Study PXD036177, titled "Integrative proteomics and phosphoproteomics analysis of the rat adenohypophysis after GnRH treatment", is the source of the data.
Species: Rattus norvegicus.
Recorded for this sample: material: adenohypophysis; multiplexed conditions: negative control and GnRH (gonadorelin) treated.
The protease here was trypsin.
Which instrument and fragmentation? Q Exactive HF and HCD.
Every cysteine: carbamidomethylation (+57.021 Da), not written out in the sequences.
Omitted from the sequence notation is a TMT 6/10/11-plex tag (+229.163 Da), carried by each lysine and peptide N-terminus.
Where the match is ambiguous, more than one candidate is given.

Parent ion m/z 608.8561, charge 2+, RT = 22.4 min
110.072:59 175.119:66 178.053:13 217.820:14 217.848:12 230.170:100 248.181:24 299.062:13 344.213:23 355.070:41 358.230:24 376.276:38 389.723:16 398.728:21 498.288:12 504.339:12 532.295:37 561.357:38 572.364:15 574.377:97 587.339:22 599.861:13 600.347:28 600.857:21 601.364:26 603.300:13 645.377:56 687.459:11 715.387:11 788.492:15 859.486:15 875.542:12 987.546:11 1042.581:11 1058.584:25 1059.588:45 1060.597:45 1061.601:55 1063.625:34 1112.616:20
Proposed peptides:
#1 QTIHSVFR (confident)
Mods: only the fixed ones | Elemental formula: C52[13C]4H90N15[15N]O14 | Calculated mass: 1215.6927 Da | Explained intensity: 31% | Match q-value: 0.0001 | From protein: ATP-binding cassette sub-family D member 3 (Abcd3, P16970) | Position in protein: 290-297 | Taxon: Rattus norvegicus | Order not shown by the fragments: T2-I3, H4-S5, V6-F7
Annotated peaks: 110.072 (Imm-H), 175.119 (y1), 230.170 (tag ion), 358.230 (b1), 389.723 (b5-18^2), 398.728 (b5^2), 572.364 (b3), 600.347 (p-17^2), 859.486 (y7), 1042.581 (b7)